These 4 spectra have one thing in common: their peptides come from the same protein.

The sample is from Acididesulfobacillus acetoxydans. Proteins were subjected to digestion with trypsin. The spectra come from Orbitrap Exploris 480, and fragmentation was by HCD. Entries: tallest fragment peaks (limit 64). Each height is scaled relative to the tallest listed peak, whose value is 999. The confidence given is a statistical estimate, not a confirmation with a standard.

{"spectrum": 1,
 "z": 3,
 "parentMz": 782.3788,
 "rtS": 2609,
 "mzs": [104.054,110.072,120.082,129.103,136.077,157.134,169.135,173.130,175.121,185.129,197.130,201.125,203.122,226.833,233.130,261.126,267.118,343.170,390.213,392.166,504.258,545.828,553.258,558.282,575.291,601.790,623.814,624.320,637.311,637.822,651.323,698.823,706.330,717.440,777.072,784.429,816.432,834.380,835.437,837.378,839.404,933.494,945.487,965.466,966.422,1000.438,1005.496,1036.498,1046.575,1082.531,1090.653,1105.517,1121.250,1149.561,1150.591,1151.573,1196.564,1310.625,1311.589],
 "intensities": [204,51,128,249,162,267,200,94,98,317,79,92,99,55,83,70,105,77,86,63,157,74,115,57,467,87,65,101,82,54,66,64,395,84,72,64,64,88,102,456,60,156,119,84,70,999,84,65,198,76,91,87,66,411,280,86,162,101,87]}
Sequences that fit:
#1 ALMDTLDKFNPVYMMANSGAR - firm, 99%
Identified fragments:
  104.05 imm(M)
  120.08 imm(F)
  136.08 imm(Y)
  157.13 a2
  169.14 internal PV-CO
  175.12 y1
  185.13 b2
  197.13 internal PV
  390.21 y4
  504.26 y5
  575.29 y6
  623.81 b11^2
  706.33 y7
  837.38 y8
  1000.44 y9
  1149.56 b10
  1196.56 y11
  1310.63 y12

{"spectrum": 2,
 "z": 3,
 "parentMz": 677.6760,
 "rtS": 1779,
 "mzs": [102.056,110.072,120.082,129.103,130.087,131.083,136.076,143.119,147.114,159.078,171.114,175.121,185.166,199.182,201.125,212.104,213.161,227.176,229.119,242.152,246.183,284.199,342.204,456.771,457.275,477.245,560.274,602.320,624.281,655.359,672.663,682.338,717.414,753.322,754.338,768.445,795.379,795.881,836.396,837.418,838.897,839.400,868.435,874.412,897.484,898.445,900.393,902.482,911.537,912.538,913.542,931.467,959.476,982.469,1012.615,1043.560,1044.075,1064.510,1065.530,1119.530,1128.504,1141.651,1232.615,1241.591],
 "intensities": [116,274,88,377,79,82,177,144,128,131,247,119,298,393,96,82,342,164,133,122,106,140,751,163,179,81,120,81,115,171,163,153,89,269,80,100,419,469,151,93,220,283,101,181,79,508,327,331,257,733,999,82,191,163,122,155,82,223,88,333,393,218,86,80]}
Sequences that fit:
#1 IGLASPEMIHNWSYGEVK - firm, 99%
Identified fragments:
  102.06 imm(E)
  110.07 imm(H)
  129.10 y1-H2O
  130.09 y1-NH3
  136.08 imm(Y)
  143.12 a2
  147.11 y1
  171.11 b2
  242.15 internal GLA
  246.18 y2
  284.20 b3
  560.27 y9^2
  682.34 y6
  795.38 y13^2
  795.88 y13^2 isotope
  838.90 y14^2
  839.40 y14^2 isotope
  868.44 y7
  874.41 y15^2
  959.48 y17^2
  982.47 y8
  1119.53 y9
  1232.62 y10
Looks chimeric with: ILDLFEM(ox)SAGSR, 2+, precursor 677.84. Ions: y1 175.12, b2 227.18, b3 342.20, y5 477.25, y6 624.28, y7 753.32, y8 900.39, y10 1128.50, y11 1241.59

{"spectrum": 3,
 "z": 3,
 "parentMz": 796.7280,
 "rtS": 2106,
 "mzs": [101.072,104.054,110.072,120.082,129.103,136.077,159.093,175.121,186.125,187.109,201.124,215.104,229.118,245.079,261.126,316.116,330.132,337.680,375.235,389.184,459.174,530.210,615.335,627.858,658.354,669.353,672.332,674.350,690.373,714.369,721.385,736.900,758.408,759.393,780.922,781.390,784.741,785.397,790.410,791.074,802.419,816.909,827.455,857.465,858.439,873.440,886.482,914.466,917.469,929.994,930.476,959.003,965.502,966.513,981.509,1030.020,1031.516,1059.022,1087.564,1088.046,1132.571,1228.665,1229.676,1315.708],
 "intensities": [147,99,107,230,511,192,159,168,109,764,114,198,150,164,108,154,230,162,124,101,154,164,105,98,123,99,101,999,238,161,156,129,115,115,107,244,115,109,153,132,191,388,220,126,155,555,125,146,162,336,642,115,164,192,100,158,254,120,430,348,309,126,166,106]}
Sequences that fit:
#1 DVDEALLAMDSKELHLQAMMK - firm, 99%
Identified fragments:
  101.07 imm(Q)
  104.05 imm(M)
  110.07 imm(H)
  129.10 y1-H2O
  187.11 a2
  215.10 b2
  261.13 y2-NH3
  316.12 internal DEA
  330.13 b3
  459.17 b4
  530.21 b5
  658.35 y11^2
  721.39 y6
  781.39 y13^2
  816.91 y14^2
  858.44 y7
  873.44 y15^2
  929.99 y16^2
  965.50 y17^2
  981.51 b18-H2O^2
  1030.02 y18^2
  1087.56 y19^2
  1228.67 y10
  1229.68 y10 isotope
  1315.71 y11
Looks chimeric with: IDEEKVLKWLTTGAQPSDTVR, 3+, precursor 796.10. Ions: y1 175.12, y3 375.24, y6 674.35, b6 714.37, b7 827.46, y9 930.48, y10 1031.52, y11 1132.57

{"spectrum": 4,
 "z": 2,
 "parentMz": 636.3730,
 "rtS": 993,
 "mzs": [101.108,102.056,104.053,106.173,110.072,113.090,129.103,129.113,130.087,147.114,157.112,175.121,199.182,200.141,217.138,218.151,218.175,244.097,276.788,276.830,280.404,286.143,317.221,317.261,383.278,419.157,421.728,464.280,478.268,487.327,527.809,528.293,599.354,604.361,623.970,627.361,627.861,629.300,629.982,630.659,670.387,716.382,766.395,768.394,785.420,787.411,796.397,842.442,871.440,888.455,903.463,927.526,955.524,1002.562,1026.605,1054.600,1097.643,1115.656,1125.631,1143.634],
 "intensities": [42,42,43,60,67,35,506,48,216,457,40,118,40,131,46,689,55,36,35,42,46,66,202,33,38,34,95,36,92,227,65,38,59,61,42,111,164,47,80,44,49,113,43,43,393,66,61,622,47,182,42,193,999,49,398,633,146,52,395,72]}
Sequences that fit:
#1 RILSEADGLVAK - firm, 99%
Identified fragments:
  101.11 imm(K)
  102.06 imm(E)
  129.10 y1-H2O
  129.11 a1
  130.09 y1-NH3
  147.11 y1
  200.14 y2-H2O
  218.15 y2
  286.14 internal DGL
  317.22 y3
  383.28 b3
  421.73 b8^2
  478.27 b9^2
  487.33 y5
  599.35 b5
  627.36 p-H2O^2
  627.86 p-NH3^2
  670.39 b6
  768.39 b7-NH3
  785.42 b7
  842.44 b8
  927.53 a9
  955.52 b9
  1002.56 y10
  1026.61 a10
  1054.60 b10
  1097.64 a11
  1125.63 b11

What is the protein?
DNA-directed RNA polymerase subunit beta' (rpoC, A0A8S0WLQ8).

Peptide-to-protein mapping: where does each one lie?
IGLASPEMIHNWSYGEVK (12-29), DVDEALLAMDSKELHLQAMMK (518-538), RILSEADGLVAK (638-649), ALMDTLDKFNPVYMMANSGAR (682-702).

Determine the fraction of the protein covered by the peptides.
Out of 1156 residues, 72; that is 6%.